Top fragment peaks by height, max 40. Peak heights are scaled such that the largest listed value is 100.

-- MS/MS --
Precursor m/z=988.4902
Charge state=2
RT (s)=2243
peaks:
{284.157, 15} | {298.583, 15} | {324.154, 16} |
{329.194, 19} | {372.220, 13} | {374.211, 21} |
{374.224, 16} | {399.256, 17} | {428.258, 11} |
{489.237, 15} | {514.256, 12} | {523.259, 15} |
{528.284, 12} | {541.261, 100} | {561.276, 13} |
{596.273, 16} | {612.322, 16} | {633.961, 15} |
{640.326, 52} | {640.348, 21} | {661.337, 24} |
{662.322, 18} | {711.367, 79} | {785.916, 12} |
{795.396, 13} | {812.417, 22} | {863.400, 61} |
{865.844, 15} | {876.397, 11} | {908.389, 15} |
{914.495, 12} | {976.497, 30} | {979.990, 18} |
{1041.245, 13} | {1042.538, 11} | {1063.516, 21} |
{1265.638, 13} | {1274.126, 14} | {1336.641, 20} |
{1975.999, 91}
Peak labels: 284.157 is a3, 374.211 is y3, 489.237 is y4, 523.259 is b6-H2O, 541.261 is b6, 640.326 is b7, 661.337 is y6, 711.367 is b8, 812.417 is b9, 863.400 is y8, 976.497 is y9, 979.990 is prec-NH3²⁺, 1063.516 is y10, 1265.638 is y12, 1336.641 is y13
What it could be: {"DPVTGAVATTSIAMTADQAR": 0.99}
Elemental formula: C81H138N24O31S
Mass error: -1.1 ppm
Share of listed intensity explained: 54%
Backbone bonds with an ion: 10 of 19
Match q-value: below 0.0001
Protein match: Aldehyde dehydrogenase (CCNA_02485, A0A0H3C9W8)
Protein's organism: Caulobacter vibrioides
Order taken from the database: D1-A6, A13-M14, T15-A16, Q18-R20

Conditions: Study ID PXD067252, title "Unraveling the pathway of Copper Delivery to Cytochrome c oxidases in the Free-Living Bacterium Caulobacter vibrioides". Origin (species): Caulobacter vibrioides NA1000. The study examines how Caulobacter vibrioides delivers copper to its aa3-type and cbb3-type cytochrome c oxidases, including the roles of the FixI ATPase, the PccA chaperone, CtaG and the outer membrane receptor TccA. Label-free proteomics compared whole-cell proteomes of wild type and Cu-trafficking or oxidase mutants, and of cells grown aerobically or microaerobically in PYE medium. Sample details: strain: NA1000; material: whole cells. Digestion protease: trypsin. Data were collected on timsTOF Pro.